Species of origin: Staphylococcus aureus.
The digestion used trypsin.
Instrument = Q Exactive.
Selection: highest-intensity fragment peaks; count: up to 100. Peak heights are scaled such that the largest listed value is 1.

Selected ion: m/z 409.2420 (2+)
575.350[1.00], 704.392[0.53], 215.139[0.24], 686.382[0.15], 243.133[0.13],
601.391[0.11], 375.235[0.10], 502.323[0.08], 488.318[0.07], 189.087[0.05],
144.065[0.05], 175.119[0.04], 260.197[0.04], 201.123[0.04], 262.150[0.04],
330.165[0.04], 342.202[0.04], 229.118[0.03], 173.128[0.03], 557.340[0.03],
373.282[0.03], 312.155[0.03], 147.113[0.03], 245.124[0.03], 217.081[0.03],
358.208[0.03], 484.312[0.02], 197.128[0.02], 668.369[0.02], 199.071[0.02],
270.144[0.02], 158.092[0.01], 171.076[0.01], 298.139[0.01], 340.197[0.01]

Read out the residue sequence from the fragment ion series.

The precursor sits at m/z 409.2420 with charge 2+, so the neutral mass is 816.469 Da.

Take water plus a proton (19.018) as the start and read the y series from the C-terminus:
y1 175.119: +156.101 = R
y2 262.150: +87.031 = S
y3 375.235: +113.085 = L/I
y4 488.318: +113.083 = L/I
y5 575.350: +87.032 = S
y6 704.392: +129.042 = E
Taking the last y ion from MH+ leaves 113.08 = L/I

b ladder from the N-terminus, baseline proton = 1.007:
b2 243.133: +242.126 = possibly E + L/I, or K + N (order not shown)
b3 330.165: +87.032 = S

The peptide in the match is IESLLSR, at 816.471 Da by calculation. These steps cannot tell L from I.

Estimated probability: 99%
Annotation: y1-NH3 = 158.09; int SL-CO = 173.13; y1 = 175.12; int ES-CO = 189.09; int ES-H2O = 199.07; int SL = 201.12; a2 = 215.14; int ES = 217.08; b2 = 243.13; y2-NH3 = 245.12; y2 = 262.15; b3-H2O = 312.16; b3 = 330.17; y3-NH3 = 358.21; y3 = 375.24; y4 = 488.32; y5-H2O = 557.34; y5 = 575.35; y6-H2O = 686.38; y6 = 704.39